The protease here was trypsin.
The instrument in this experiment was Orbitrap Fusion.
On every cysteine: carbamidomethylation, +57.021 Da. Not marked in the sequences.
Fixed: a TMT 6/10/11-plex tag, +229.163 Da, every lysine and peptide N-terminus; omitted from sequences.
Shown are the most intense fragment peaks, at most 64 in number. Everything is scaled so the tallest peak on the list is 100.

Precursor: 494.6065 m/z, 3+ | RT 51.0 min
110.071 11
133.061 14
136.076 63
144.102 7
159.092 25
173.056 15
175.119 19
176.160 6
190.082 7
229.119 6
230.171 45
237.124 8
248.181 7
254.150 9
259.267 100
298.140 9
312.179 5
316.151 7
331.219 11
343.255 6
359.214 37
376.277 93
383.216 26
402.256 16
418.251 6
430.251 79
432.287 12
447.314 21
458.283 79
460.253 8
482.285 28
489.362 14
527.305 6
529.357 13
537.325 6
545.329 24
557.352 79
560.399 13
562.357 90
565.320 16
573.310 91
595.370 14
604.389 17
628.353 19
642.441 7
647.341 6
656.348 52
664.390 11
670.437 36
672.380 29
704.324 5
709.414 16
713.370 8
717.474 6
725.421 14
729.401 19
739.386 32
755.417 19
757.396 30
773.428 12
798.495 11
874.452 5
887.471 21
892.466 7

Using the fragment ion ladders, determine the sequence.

The precursor is at m/z 494.6065, its charge is 3+, and its neutral mass is 1480.798 Da.

For the y series, read from the C-terminus and start from water plus a proton (19.018):
y1 376.277: +357.259 = K(+229.16)
y2 562.357: +186.080 = W
y3 725.421: +163.064 = Y
What is left from the last y ion to MH+: 756.38 = an unread stretch

Start at 1.007 (a proton) and follow the b series from the N-terminus:
b1 359.214: +358.207 = E with the terminal +229.16
b2 430.251: +71.037 = A
b3 527.305: +97.054 = P
b4 656.348: +129.043 = E
b5 757.396: +101.048 = T
Delta mass, final b ion to full peptide (MH+ minus water): 706.40 = an unread stretch

So the match is EAPETYWK, and its mass works out to 1480.797 Da.

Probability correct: 99%
Marked peaks:
  376.277 y1
  562.357 y2
  725.421 y3
  359.214 b1
  430.251 b2
  527.305 b3
  656.348 b4
  757.396 b5
  545.329 y2-NH3
  739.386 b5-H2O
  331.219 a1
  402.256 a2
  628.353 a4
  729.401 a5
  298.140 int APE
  136.076 imm. Y
  159.092 imm. W
  230.171 tag ion